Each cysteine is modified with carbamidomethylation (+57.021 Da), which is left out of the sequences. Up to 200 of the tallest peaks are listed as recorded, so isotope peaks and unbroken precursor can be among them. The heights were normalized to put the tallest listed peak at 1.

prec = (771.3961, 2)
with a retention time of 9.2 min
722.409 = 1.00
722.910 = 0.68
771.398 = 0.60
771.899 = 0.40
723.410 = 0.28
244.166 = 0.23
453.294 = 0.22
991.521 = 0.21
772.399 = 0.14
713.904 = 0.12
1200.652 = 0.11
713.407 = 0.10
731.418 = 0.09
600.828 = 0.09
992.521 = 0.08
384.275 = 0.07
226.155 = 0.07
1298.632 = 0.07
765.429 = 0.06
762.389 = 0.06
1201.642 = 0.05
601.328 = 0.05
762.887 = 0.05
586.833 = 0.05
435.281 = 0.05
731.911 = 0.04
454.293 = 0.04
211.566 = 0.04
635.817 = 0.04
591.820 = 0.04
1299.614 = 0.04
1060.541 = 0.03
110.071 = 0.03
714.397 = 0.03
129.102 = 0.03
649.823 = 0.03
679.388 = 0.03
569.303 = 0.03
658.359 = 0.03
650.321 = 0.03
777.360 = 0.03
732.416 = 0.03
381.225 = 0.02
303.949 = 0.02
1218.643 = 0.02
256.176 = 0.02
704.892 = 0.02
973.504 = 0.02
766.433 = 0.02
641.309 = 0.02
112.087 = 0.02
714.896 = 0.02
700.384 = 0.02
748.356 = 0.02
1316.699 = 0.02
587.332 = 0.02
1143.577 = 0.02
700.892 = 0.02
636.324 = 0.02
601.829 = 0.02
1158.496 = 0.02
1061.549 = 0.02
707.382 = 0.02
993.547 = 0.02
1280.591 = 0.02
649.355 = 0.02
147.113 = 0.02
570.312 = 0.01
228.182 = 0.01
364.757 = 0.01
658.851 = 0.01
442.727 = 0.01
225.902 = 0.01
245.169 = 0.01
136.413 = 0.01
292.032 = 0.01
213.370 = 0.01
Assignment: RVKS[+79.9663]PEPVTSHPK - 99%
Mods: phosphorylation on S4 | Chemical formula: C64H109N20O22P | Calculated monoisotopic mass: 1540.7763 Da | Protein: Titin (Ttn, A2ASS6) | Protein's organism: Mus musculus | Observed mass: 1540.778 Da | Order not fixed by the main ion series: R1-V2, P5-E6, P7-V8, T9-S10
Labelled peaks: [(110.071, "imm H"), (112.087, "imm R-NH3"), (129.102, "y1-H2O"), (147.113, "y1"), (226.155, "y2-H2O"), (228.182, "a2"), (244.166, "y2"), (245.169, "y2 isotope"), (256.176, "b2"), (381.225, "y3"), (384.275, "b3"), (453.294, "b4-H3PO4"), (454.293, "b4-H3PO4 isotope"), (569.303, "y5"), (600.828, "b11-H3PO4++"), (601.328, "b11-H3PO4++ isotope"), (601.829, "b11-H3PO4++ 2nd isotope"), (641.309, "b11-NH3++"), (649.355, "b12-H3PO4++"), (649.823, "b11++"), (650.321, "b11++ isotope"), (679.388, "b6-H3PO4"), (722.409, "precursor-H3PO4++"), (722.910, "precursor-H3PO4++ isotope"), (723.410, "precursor-H3PO4++ 2nd isotope"), (762.389, "precursor-H2O++"), (762.887, "precursor-H2O++ isotope"), (765.429, "y7"), (766.433, "y7 isotope"), (771.398, "precursor++"), (771.899, "precursor++ isotope"), (772.399, "precursor++ 2nd isotope"), (777.360, "b6"), (973.504, "b8"), (991.521, "y9"), (992.521, "y9 isotope"), (1060.541, "y10-H3PO4"), (1061.549, "y10-H3PO4 isotope"), (1143.577, "b10-H2O"), (1200.652, "b11-H3PO4"), (1280.591, "b11-H2O"), (1298.632, "b11")]

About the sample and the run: The sample originates from Mus musculus. Digestion enzyme: trypsin. The fragmentation method was HCD, and the measurements were made on Q Exactive HF.